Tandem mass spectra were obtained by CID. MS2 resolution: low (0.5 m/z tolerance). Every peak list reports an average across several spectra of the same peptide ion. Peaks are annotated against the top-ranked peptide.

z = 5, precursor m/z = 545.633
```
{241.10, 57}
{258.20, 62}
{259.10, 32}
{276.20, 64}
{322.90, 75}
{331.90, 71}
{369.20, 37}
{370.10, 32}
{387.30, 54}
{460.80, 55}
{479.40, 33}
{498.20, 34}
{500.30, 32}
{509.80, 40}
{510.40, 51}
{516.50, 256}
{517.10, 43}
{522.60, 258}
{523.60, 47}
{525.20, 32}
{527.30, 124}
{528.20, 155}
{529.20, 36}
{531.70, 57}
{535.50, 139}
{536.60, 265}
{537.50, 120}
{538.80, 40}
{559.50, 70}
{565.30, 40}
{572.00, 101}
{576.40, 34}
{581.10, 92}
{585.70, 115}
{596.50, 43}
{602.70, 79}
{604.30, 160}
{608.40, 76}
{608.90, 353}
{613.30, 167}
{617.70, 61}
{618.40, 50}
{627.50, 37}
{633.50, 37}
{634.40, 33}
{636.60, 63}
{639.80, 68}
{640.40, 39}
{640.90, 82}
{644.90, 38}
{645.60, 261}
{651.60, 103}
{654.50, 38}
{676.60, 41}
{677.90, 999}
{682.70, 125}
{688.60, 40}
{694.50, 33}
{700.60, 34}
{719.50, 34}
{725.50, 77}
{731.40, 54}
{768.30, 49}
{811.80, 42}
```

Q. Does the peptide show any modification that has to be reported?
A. No.

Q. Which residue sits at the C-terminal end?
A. Lysine (K)

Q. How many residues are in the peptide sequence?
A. Length: 21 residues.

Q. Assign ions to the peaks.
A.
| m/z | ion |
|---|---|
| 276.20 | y2 |
| 522.60 | y12^3 |
| 651.60 | y15^3 |

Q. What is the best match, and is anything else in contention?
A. QEEKEEEEEEKEEEEEEKEEK (99%)